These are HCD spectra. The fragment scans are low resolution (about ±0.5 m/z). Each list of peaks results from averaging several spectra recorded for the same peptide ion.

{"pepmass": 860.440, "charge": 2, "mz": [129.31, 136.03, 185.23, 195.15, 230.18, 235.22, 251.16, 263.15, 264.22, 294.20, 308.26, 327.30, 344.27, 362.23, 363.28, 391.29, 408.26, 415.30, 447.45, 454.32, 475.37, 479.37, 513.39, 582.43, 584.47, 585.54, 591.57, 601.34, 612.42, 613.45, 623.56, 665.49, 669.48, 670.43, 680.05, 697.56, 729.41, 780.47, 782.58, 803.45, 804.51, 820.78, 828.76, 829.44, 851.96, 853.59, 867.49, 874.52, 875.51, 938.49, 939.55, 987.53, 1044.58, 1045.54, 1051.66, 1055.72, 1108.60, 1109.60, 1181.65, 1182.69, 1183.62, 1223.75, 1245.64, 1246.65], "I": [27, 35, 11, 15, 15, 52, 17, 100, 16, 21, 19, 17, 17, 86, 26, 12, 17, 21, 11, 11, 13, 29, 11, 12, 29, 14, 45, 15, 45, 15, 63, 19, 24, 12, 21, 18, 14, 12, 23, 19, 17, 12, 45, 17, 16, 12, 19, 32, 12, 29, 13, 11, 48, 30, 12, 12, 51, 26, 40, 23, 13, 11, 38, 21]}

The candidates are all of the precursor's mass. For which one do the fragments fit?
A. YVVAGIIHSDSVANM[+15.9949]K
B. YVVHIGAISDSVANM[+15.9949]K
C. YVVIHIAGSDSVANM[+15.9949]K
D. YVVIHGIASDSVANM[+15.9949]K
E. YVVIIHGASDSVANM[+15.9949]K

D
How many b and y ions does each candidate match? 12 for A, 16 for B, 17 for C, 21 for D and 17 for E.

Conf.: 0.99
Peak assignments: {"b2": 263.15, "b3": 362.23, "y12(2+)": 623.56, "a2": 235.22, "y11": 1108.60, "b5": 612.42, "y12": 1245.64, "a5": 584.47, "y9": 938.49, "y4": 479.37, "y11 iso1": 1109.60, "b3 iso1": 363.28, "b6": 669.48, "b7": 782.58, "y2": 294.20, "y13(2+)": 680.05, "y12 iso1": 1246.65, "y6": 665.49, "y8": 867.49, "b3-18": 344.27, "y3": 408.26, "b5 iso1": 613.45, "y14(2+)": 729.41, "b4": 475.37, "y9 iso1": 939.55, "b8": 853.59, "b6 iso1": 670.43, "y7": 780.47, "y10": 1051.66, "b10": 1055.72, "a4": 447.45, "b12-18": 1223.75}